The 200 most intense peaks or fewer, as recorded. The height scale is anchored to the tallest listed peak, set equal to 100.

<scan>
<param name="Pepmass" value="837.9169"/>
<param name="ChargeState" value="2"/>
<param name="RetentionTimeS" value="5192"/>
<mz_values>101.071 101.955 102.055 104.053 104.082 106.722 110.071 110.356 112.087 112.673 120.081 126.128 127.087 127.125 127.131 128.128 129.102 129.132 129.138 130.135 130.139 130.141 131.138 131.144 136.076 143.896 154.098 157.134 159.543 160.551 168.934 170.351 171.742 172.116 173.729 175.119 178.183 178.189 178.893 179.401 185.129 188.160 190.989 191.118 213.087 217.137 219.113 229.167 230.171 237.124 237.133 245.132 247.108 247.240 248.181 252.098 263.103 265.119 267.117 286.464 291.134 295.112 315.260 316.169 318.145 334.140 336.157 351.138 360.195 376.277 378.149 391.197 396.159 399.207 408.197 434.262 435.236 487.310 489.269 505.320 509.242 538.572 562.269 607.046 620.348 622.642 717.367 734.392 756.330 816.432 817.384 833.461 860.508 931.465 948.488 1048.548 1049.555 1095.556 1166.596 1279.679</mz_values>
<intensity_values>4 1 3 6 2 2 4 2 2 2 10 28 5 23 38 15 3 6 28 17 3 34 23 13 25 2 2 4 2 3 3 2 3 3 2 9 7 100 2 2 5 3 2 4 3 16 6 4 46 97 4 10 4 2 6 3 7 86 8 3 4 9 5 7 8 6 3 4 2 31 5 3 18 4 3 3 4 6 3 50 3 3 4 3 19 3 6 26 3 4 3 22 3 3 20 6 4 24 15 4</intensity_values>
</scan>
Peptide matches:
* TYMLAFDVNDEK[+229.1629] (firm)
Mods: a TMT 6/10/11-plex tag on K12
Formula: C72[13C]4H116N15[15N]O24S
Theoretical neutral mass: 1673.8174 Da
Precursor mass error: +1.1 ppm
Intensity explained: 76%
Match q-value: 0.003
Protein match: Alpha-1-acid glycoprotein 1 (ORM1, P02763)
Residues: 127-138
Precursor neutral mass: 1673.819 Da
Order not fixed by the main ion series: T1-Y2
Ions assigned:
immonium E: 102.055
immonium M: 104.053
immonium F: 120.081
tag reporter: 126.128
tag reporter: 127.125
tag reporter: 127.131
tag reporter: 128.128
tag reporter: 129.132
tag reporter: 129.138
tag reporter: 130.135
tag reporter: 130.139
tag reporter: 130.141
tag reporter: 131.138
tag reporter: 131.144
immonium Y: 136.076
internal LA-CO: 157.134
internal LA: 185.129
internal AF-CO: 191.118
internal ML-CO: 217.137
internal AF: 219.113
intact tag: 230.171
a2: 237.124
internal ML: 245.132
b2-H2O: 247.108
internal FD: 263.103
b2: 265.119
internal YM-CO: 267.117
internal YM: 295.112
internal MLA: 316.169
internal AFD: 334.140
y1: 376.277
b3-H2O: 378.149
b3: 396.159
internal YML: 408.197
y2-H2O: 487.310
y2: 505.320
b4: 509.242
b5-H2O: 562.269
y3: 620.348
y4-NH3: 717.367
y4: 734.392
y5-NH3: 816.432
y5: 833.461
y6-NH3: 931.465
y6: 948.488
y7: 1095.556
y8: 1166.596
y9: 1279.679

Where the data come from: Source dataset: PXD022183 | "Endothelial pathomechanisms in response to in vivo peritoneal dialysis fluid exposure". Sample from Homo sapiens. The sample was digested using trypsin. Instrument: Q Exactive, HCD.